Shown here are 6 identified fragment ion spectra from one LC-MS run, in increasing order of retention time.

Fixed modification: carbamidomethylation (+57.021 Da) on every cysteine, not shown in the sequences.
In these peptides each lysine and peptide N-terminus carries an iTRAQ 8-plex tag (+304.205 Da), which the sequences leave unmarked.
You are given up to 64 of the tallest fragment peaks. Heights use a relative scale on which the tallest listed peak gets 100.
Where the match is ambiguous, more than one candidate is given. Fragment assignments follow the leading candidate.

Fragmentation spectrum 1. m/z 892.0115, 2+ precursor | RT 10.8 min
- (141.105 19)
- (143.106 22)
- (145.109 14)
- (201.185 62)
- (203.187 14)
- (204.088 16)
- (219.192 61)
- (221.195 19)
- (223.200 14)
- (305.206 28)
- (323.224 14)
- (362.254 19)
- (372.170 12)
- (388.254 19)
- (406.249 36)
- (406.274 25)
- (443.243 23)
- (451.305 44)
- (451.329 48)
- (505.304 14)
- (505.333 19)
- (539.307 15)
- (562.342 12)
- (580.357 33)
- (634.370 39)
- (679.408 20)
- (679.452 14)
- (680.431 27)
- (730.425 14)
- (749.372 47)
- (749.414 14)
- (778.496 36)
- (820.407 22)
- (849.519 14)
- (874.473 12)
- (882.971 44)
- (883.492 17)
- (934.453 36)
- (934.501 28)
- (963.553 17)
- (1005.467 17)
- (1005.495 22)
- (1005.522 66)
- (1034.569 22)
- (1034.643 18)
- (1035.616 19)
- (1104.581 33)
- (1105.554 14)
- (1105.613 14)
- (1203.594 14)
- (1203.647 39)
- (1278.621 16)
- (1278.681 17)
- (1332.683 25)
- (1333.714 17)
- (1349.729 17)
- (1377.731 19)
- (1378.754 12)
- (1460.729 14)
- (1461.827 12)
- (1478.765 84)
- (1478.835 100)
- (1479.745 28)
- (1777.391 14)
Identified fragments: 505.333 [b2], 562.342 [y2-H2O], 580.357 [y2], 634.370 [b3], 778.496 [y4], 849.519 [y5], 883.492 [parent-NH3²⁺], 1005.522 [b7], 1104.581 [b8], 1203.647 [b9], 1278.681 [y9], 1332.683 [b10], 1377.731 [y10]
Proposed sequence: TVEDANAVVEK, probability 99%
PTMs: only the fixed ones; Neutral mass: 1782.008 Da; Residues the ladder does not order: D4-N6

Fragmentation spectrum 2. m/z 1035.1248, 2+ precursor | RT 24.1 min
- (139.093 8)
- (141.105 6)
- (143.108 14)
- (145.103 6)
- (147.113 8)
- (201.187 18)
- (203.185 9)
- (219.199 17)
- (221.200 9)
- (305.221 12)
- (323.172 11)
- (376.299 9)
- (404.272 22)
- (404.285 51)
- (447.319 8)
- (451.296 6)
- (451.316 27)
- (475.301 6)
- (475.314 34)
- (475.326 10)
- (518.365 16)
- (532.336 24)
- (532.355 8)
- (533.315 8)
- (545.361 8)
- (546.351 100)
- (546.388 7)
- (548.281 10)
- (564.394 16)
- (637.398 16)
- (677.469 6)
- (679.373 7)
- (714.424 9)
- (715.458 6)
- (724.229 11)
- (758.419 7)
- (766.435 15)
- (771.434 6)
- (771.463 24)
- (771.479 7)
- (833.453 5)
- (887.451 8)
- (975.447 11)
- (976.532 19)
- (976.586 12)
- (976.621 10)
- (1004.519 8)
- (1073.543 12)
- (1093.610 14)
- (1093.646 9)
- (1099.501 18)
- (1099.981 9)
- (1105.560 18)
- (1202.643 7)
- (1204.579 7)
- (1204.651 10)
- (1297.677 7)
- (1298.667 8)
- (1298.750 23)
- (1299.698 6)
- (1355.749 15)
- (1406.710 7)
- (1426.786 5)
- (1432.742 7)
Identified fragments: 323.172 [internal PPQ], 404.285 [b1], 447.319 [a2], 451.316 [y1], 475.314 [b2], 518.365 [a3], 546.351 [b3], 548.281 [internal PAGPPQ], 637.398 [y2], 766.435 [y3], 771.463 [b6], 833.453 [y13²⁺], 976.586 [y5], 1093.646 [b9], 1298.750 [y8], 1355.749 [y9], 1426.786 [y10]
Proposed sequence: VAAPAGPPQPLEWK, probability 99%
PTMs: only the fixed ones; Neutral mass: 2068.235 Da; Residues the ladder does not order: P7-Q9, P10-L11

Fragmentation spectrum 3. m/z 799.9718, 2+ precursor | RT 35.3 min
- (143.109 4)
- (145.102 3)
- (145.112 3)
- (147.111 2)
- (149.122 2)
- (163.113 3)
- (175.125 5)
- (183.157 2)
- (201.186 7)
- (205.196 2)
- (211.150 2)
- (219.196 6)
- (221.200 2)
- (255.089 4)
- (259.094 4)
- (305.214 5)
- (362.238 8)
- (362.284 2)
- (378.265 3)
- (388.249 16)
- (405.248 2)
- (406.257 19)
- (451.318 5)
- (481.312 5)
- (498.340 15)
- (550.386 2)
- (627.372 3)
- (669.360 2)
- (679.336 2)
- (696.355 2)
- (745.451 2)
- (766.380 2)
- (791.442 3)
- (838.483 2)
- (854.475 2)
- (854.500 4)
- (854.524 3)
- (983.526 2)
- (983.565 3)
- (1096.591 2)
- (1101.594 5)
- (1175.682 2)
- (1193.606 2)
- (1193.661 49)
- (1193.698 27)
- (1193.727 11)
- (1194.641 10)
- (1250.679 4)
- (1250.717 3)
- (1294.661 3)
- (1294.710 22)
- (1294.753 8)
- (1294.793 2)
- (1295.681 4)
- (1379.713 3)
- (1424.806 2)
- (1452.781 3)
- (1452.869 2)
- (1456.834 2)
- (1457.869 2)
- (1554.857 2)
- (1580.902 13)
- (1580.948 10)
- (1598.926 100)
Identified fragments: 378.265 [a1], 406.257 [b1], 481.312 [y4-NH3], 498.340 [y4], 627.372 [y5], 696.355 [internal PLENLE], 745.451 [b4], 791.442 [parent-NH3²⁺], 854.500 [y7], 983.565 [y8], 1101.594 [b7], 1175.682 [y10-H2O], 1193.698 [y10], 1294.710 [b9-NH3], 1424.806 [b10], 1598.926 [parent]
Proposed sequence: TPLENLEPILR, probability 99%
PTMs: only the fixed ones; Neutral mass: 1597.929 Da; Residues the ladder does not order: P2-L3, N5-L6, P8-L10

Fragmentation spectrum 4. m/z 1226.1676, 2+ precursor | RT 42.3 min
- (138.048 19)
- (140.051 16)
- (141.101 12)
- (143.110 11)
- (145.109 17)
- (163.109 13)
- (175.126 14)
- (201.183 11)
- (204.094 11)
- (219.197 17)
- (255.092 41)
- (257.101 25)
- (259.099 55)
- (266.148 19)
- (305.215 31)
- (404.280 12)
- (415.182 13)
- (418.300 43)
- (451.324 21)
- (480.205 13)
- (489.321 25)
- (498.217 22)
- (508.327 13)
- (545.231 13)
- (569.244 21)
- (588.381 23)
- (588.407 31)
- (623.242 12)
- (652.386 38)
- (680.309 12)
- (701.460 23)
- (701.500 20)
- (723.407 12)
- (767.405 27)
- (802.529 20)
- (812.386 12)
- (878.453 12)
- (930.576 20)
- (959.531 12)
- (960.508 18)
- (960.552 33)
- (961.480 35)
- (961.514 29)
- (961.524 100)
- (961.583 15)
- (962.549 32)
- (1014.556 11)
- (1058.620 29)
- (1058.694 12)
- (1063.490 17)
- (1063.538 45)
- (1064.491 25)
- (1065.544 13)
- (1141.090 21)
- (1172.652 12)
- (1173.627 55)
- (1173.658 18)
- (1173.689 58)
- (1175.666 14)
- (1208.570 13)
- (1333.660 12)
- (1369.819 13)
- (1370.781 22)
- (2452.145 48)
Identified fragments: 305.215 [cleaved tag], 418.300 [b1], 451.324 [y1], 588.407 [b3], 701.500 [b4], 802.529 [b5], 930.576 [b6], 1065.544 [y7-NH3], 1173.689 [b9], 1369.819 [b11]
Proposed sequence: IAVITQGADPVCVAEDGK, probability 90%
PTMs: only the fixed ones; Neutral mass: 2450.321 Da; Residues the ladder does not order: A2-V3, G7-D9, P10-V11, C12-G17

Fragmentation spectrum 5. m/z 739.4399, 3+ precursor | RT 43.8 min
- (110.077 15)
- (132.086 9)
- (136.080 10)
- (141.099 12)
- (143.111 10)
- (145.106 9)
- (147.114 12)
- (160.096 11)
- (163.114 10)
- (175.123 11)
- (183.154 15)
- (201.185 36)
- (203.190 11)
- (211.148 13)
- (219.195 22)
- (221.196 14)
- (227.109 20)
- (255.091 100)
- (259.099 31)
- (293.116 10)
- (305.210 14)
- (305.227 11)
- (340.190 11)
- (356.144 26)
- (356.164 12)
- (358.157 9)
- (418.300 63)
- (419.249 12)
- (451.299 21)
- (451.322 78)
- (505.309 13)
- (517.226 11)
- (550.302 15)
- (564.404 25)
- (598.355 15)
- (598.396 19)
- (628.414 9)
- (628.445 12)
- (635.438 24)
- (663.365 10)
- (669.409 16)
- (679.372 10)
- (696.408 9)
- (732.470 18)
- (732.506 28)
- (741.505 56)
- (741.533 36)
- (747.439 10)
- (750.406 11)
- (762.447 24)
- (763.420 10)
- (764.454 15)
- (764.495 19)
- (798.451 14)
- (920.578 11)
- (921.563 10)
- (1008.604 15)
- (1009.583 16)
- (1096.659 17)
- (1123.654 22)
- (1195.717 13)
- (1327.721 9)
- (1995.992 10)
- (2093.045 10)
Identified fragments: 340.190 [internal LPE], 418.300 [b1], 451.322 [y1], 564.404 [y2], 628.445 [b3], 635.438 [y3], 679.372 [internal PLLPEE], 741.505 [b4], 764.495 [y4], 920.578 [y6], 1096.659 [b7], 1195.717 [b8]
Proposed sequence: LPLLPEEVTGVEALK, probability 99%
PTMs: only the fixed ones; Neutral mass: 2215.298 Da; Residues the ladder does not order: P2-L3, P5-E7, G10-V11

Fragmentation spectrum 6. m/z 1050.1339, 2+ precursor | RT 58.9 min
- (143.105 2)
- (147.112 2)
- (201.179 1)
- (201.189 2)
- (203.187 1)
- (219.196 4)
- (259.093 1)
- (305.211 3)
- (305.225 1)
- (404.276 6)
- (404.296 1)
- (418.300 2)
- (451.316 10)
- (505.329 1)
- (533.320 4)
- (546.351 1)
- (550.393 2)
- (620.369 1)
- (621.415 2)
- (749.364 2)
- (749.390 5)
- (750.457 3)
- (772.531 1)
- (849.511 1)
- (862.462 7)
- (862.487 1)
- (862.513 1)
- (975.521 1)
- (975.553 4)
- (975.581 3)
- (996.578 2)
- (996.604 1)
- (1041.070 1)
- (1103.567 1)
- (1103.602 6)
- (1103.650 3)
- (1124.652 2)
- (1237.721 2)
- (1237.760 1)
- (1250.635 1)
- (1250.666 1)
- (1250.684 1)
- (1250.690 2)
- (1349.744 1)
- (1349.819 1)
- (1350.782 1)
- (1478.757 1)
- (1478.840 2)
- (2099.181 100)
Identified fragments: 305.211 [cleaved tag], 404.276 [b1], 451.316 [y1], 505.329 [a2], 533.320 [b2], 550.393 [y2], 621.415 [y3], 749.390 [b4], 750.457 [y4], 862.487 [b5], 975.553 [b6], 996.604 [y6], 1103.602 [b7], 1124.652 [y7], 1237.760 [y8], 1250.690 [b8], 1349.744 [b9]
Proposed sequence: VESEILQFVEAVK, probability 99%
PTMs: only the fixed ones; Neutral mass: 2098.253 Da; Residues the ladder does not order: S3-E4

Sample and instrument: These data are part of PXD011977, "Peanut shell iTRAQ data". Taxon: Arachis hypogaea. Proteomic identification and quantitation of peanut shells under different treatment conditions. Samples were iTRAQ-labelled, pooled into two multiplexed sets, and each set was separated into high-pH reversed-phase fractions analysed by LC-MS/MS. The proteins underwent trypsin digestion. The data come from TripleTOF 5600.